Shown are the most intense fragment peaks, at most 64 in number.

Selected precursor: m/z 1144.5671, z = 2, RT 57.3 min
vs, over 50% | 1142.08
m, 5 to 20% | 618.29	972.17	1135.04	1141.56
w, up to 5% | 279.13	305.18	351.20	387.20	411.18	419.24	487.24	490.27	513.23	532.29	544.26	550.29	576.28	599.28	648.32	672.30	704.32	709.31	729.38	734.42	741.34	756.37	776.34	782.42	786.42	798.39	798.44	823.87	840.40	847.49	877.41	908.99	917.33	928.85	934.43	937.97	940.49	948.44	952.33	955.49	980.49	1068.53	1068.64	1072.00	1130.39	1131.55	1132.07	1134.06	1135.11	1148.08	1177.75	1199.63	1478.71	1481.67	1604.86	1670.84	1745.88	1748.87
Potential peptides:
1. IC[Carbamidomethyl]ESKPYFEESLAAIQAFGK (weak)
Observed mass: 2287.120 Da
Peaks accounted for:
| m/z | ion |
|---|---|
| 618.29 | b5 |
| 1670.84 | y15 |
| 550.29 | y5 |
| 734.42 | y7 |
| 351.20 | y3 |

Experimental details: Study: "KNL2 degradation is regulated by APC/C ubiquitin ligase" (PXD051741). Origin (species): Arabidopsis thaliana. The sample: extract: IgG bead affinity purification, in-gel tryptic digest. enzyme=trypsin. Mass spectrometer: maXis.